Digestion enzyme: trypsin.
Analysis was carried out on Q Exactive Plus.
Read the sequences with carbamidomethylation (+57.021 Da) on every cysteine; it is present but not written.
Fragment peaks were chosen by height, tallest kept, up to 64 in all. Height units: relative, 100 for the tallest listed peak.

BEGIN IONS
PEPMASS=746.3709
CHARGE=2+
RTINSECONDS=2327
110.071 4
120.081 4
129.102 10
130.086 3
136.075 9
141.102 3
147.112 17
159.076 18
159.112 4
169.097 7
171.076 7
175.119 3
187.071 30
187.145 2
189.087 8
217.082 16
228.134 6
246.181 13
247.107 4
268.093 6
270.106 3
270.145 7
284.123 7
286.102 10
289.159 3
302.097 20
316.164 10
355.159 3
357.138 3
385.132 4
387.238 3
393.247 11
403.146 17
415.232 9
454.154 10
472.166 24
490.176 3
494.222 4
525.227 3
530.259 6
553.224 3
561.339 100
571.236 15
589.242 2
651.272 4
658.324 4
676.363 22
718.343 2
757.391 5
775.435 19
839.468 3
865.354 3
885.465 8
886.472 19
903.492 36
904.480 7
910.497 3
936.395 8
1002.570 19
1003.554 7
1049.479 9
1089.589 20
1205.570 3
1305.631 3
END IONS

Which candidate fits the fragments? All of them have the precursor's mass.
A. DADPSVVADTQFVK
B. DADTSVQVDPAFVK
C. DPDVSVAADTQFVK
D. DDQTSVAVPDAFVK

The answer is B.

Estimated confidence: confident
Fragment ions: 147.112 -> y(1), 246.181 -> y(2), 393.247 -> y(3), 561.339 -> y(5), 676.363 -> y(6), 775.435 -> y(7), 903.492 -> y(8), 1002.570 -> y(9), 1089.589 -> y(10), 187.071 -> b(2), 302.097 -> b(3), 403.146 -> b(4), 490.176 -> b(5), 589.242 -> b(6), 129.102 -> y(1)-18, 130.086 -> y(1)-17, 886.472 -> y(8)-17, 385.132 -> b(4)-18, 472.166 -> b(5)-18, 571.236 -> b(6)-18, 159.076 -> a(2), 141.102 -> int(PA-28), 169.097 -> int(PA), 171.076 -> int(TS-18), 189.087 -> int(TS), 217.082 -> int(DT), 228.134 -> int(VQ), 284.123 -> int(DPA), 316.164 -> int(PAF), 415.232 -> int(PAFV), 120.081 -> immonium F